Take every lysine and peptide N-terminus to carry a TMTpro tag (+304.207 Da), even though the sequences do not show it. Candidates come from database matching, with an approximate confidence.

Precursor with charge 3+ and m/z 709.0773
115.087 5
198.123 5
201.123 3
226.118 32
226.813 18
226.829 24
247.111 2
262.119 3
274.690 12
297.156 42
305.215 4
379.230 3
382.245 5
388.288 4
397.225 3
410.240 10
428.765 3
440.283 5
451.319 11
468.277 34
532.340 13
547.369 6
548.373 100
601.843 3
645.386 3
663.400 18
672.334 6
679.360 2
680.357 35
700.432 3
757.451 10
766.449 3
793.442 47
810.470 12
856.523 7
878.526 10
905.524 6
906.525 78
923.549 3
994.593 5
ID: YPDLLPQALFDPK (confidence 99%)
PTMs: only the fixed ones | Elemental formula: C89[13C]14H159N17[15N]4O26 | Error: -0.7 ppm | Matched intensity: 80% | Cleavages seen: 10 of 12 | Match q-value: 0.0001 | Measured neutral mass: 2124.210 Da | Order taken from the database: P2-D3, P6-Q7
Peak assignments:
internal PQ-CO	198.123
internal PQ	226.118
y2 2+	274.690
internal PQA	297.156
intact tag	305.215
y4-NH3 2+	397.225
internal LPQA	410.240
a1	440.283
y1	451.319
b1	468.277
y2	548.373
y8-NH3 2+	601.843
y3-H2O	645.386
y3	663.400
internal PQALFD	672.334
b3	680.357
b4	793.442
y4	810.470
a5	878.526
b5	906.525
y5	923.549
y6	994.593

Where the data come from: Organism: Bdellovibrio bacteriovorus HD100. Sample conditions: strain: HD100 and K-12 MG1655; material: cell pellet; genotype: wild type; medium: Ca/HEPES buffer. Peptides were generated by digestion with trypsin. Instrument for these spectra: Orbitrap Fusion Lumos.